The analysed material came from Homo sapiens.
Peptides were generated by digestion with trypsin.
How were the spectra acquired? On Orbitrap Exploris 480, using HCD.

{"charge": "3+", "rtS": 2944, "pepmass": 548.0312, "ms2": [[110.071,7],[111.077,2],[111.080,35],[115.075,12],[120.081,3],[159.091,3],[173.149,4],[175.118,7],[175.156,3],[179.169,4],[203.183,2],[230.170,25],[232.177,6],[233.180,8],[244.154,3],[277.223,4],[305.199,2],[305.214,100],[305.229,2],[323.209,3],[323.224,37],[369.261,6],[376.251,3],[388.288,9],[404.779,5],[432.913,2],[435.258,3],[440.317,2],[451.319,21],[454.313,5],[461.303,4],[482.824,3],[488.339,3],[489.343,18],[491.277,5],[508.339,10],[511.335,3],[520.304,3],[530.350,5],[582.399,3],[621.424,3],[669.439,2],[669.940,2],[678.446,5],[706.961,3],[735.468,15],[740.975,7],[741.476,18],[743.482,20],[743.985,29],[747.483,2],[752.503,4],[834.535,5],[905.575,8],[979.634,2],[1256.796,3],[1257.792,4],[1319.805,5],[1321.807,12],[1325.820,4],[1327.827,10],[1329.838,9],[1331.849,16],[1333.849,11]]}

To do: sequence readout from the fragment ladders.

Since the precursor at m/z 548.0312 has charge 3+, its neutral mass is 1641.072 Da.

Stepping through the y ions from the C-terminus, beginning from water plus a proton (19.018):
y1 451.319: +432.301 = K(+304.21)
y2 508.339: +57.020 = G
y3 621.424: +113.085 = L/I
y4 678.446: +57.022 = G
y5 735.468: +57.022 = G
y6 834.535: +99.067 = V
y7 905.575: +71.040 = A
The gap from the last y ion to the whole peptide (MH+) is 736.50, which corresponds to K(+304.21) with the terminal +304.21

The peptide matched here is [+304.2071]-K[+304.2071]AVGGLGK[+304.2071]; its mass is calculated as 1641.076 Da. The masses do not tell L from I, so that choice is not read from the ladders.

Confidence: secure
Labelled peaks:
* 305.214 = whole tag
* 369.261 = b1^2+
* 404.779 = b2^2+
* 451.319 = y1
* 454.313 = b3^2+
* 482.824 = b4^2+
* 508.339 = y2
* 511.335 = b5^2+
* 621.424 = y3
* 678.446 = y4
* 735.468 = y5
* 834.535 = y6
* 905.575 = y7